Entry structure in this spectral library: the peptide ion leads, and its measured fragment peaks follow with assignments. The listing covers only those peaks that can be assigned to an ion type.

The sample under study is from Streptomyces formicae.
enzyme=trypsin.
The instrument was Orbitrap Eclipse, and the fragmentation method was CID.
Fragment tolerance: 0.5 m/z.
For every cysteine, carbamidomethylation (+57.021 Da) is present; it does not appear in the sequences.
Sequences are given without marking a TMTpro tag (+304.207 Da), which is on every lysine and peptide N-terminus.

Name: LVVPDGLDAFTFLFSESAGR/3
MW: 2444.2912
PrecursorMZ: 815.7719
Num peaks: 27
303.2 156 y(3)
390.3 261 y(4)
517.4 137 b(2)
519.3 310 y(5)
588.3 121 y(6)-H2O
606.3 570 y(6)
607.3 190 y(6) isotope
616.4 635 b(3)
617.4 262 b(3) isotope
667.0 257 y(12)++
707.9 293 b(11)-H2O++
716.8 219 b(11)++
735.3 122 y(7)-H2O
753.4 725 y(7)
754.4 333 y(7) isotope
781.4 711 y(14)++ or b(12)-H2O++
847.0 346 b(13)++
866.4 308 y(8)
867.4 177 y(8) isotope
921.0 999 b(14)++
964.0 128 b(15)++
965.1 182 y(18)++
998.5 111 b(7)
1013.5 225 y(9)
1072.5 404 b(17)++
1114.5 255 y(10)
1115.5 146 y(10) isotope
Match probability: 0.99

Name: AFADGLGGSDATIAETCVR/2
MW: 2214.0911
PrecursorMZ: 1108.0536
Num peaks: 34
348.3 58 a(1)
376.2 162 b(1)
523.3 149 b(2)
524.4 65 b(2) isotope
535.3 131 y(4)
536.2 56 y(4) isotope
594.4 150 b(3)
709.4 999 b(4)
710.4 428 b(4) isotope
735.5 79 y(6)
766.4 128 b(5)
851.4 80 a(6)
879.5 239 b(6)
936.5 101 b(7)
937.6 75 b(7) isotope
949.4 109 y(8)
950.5 80 y(8) isotope
1020.6 557 y(9)
1135.5 68 y(10)
1195.6 372 b(10)
1222.5 69 y(11)
1266.6 69 b(11)
1279.6 90 y(12)
1336.6 340 y(13)
1367.6 51 b(12)
1462.6 54 b(13)-H2O
1463.7 117 b(13)-NH3
1480.7 97 b(13)
1489.7 80 y(15)-NH3
1506.7 837 y(15)
1621.7 79 y(16)
1680.7 62 b(15)
1692.7 83 y(17)
1839.8 57 y(18)
Match probability: 0.99